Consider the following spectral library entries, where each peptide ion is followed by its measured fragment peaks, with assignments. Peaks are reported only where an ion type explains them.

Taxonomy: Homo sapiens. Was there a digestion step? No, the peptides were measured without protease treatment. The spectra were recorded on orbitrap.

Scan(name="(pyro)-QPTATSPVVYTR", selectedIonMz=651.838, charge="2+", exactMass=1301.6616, ms2={136.076: (0.039, "imm Y"), 145.097: (0.114, "TA-CO internal"), 173.092: (0.175, "TA internal"), 175.120: (0.118, "y1"), 181.098: (0.035, "a2"), 197.129: (0.038, "PV internal"), 209.093: (0.092, "b2"), 256.129: (0.104, "TAT-H2O internal"), 274.140: (0.055, "TAT internal"), 276.167: (0.081, "y2"), 282.144: (0.064, "a3"), 284.160: (0.015, "SPV internal"), 292.130: (0.129, "b3-H2O"), 310.140: (0.264, "b3"), 353.184: (0.073, "a4"), 363.167: (0.091, "b4-H2O"), 381.177: (0.128, "b4"), 439.231: (0.235, "y3"), 464.214: (0.168, "b5-H2O"), 482.227: (0.080, "b5"), 538.298: (0.152, "y4"), 551.242: (0.107, "b6-H2O"), 637.368: (0.042, "y5"), 734.420: (1.000, "y6"), 821.454: (0.778, "y7"), 922.500: (0.589, "y8"), 993.536: (0.036, "y9"), 1094.586: (0.039, "y10")})
Assignment confidence: secure

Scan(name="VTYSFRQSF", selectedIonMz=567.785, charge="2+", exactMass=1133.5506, ms2={84.044: (0.089, "imm Q-NH3"), 101.072: (0.038, "imm Q"), 120.081: (0.260, "imm F"), 136.076: (0.500, "imm Y"), 166.086: (0.093, "y1"), 173.129: (0.387, "a2"), 183.113: (0.049, "b2-H2O"), 201.124: (0.227, "b2"), 537.276: (0.066, "y4"), 554.269: (0.035, "YSFR internal"), 684.345: (0.231, "y5"), 771.378: (0.693, "y6"), 917.417: (0.040, "y7-NH3"), 934.443: (1.000, "y7"), 1035.491: (0.365, "y8")})
Assignment confidence: secure

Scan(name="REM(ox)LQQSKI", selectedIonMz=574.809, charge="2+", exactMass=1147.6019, ms2={84.044: (0.038, "imm E-H2O"), 84.082: (0.113, "imm K-NH3"), 86.097: (0.069, "imm L/I"), 101.072: (0.059, "imm Q"), 132.102: (0.013, "y1"), 243.171: (0.018, "y2-NH3"), 260.198: (0.107, "y2"), 286.151: (0.017, "b2"), 347.231: (0.046, "y3"), 401.699: (0.021, "b6²⁺"), 433.188: (0.025, "b3"), 457.276: (0.011, "y4-H2O"), 482.273: (0.015, "b4-CH4SO"), 546.273: (0.093, "b4"), 565.806: (0.043, "parent-H2O²⁺"), 610.333: (0.090, "b5-CH4SO"), 646.338: (0.029, "a5"), 674.329: (0.281, "b5"), 738.391: (0.143, "b6-CH4SO"), 774.395: (0.074, "a6"), 802.389: (0.245, "b6"), 825.421: (0.162, "b7-CH4SO"), 861.426: (0.057, "a7"), 871.416: (0.018, "b7-H2O"), 872.398: (0.056, "b7-NH3"), 889.425: (0.358, "b7"), 953.517: (0.023, "b8-CH4SO"), 999.507: (0.018, "b8-H2O"), 1017.526: (0.011, "b8"), 1148.611: (1.000, "parent")})
Assignment confidence: secure

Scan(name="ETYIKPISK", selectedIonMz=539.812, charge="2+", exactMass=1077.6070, ms2={84.045: (0.066, "imm E-H2O"), 84.081: (0.579, "imm K-NH3"), 86.097: (0.467, "imm L/I"), 101.108: (0.059, "imm K"), 102.055: (0.103, "a1"), 129.103: (0.988, "y1-H2O"), 130.086: (0.192, "y1-NH3"), 136.076: (0.630, "imm Y"), 147.113: (0.275, "y1"), 183.149: (0.128, "PI-CO internal"), 203.103: (0.274, "a2"), 211.144: (0.064, "PI internal"), 213.087: (0.230, "b2-H2O"), 216.134: (0.151, "y2-H2O"), 231.098: (0.174, "b2"), 234.145: (0.435, "y2"), 242.186: (0.079, "IK internal"), 298.176: (0.061, "PIS internal"), 339.240: (0.134, "IKP internal"), 376.151: (0.266, "b3-H2O"), 394.161: (0.120, "b3"), 426.268: (0.263, "y4-H2O"), 444.282: (1.000, "y4"), 489.234: (0.063, "b4-H2O"), 554.364: (0.144, "y5-H2O"), 572.377: (0.792, "y5"), 685.463: (0.432, "y6"), 848.524: (0.966, "y7"), 949.575: (0.442, "y8")})
Assignment confidence: secure

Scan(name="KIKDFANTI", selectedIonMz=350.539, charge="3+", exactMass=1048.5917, ms2={74.061: (0.131, "imm T"), 84.082: (0.339, "imm K-NH3"), 86.097: (1.000, "imm L/I"), 87.056: (0.070, "imm N"), 88.040: (0.028, "imm D"), 101.108: (0.017, "a1"), 120.081: (0.199, "imm F"), 132.102: (0.176, "y1"), 242.187: (0.022, "b2"), 400.719: (0.045, "b7-NH3²⁺"), 409.234: (0.018, "b7²⁺"), 462.236: (0.014, "KDFA internal"), 675.418: (0.124, "a6"), 703.418: (0.090, "b6"), 817.458: (0.038, "b7")})
Assignment confidence: secure

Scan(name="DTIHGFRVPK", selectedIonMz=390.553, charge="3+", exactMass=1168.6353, ms2={84.082: (0.147, "imm K-NH3"), 86.097: (0.305, "imm L/I"), 88.040: (0.142, "a1"), 110.072: (0.330, "imm H"), 120.081: (0.052, "imm F"), 129.102: (0.119, "y1-H2O"), 130.087: (0.035, "y1-NH3"), 147.113: (0.047, "y1"), 189.087: (0.160, "a2"), 195.088: (0.037, "HG internal"), 197.129: (0.018, "VP internal"), 217.082: (0.075, "b2"), 223.155: (0.019, "IH-CO internal"), 226.154: (0.034, "y2-H2O"), 244.166: (0.071, "y2"), 251.151: (0.080, "IH internal"), 280.833: (0.037, "y7³⁺"), 352.215: (0.125, "y6²⁺"), 412.233: (0.051, "y7-NH3²⁺"), 414.213: (0.077, "b7²⁺"), 460.267: (0.018, "GFRV internal"), 498.257: (0.017, "HGFR internal"), 646.400: (0.053, "y5"), 686.399: (0.032, "y6-NH3"), 703.424: (0.434, "y6"), 840.485: (1.000, "y7"), 953.568: (0.137, "y8"), 1169.647: (0.046, "parent")})
Assignment confidence: secure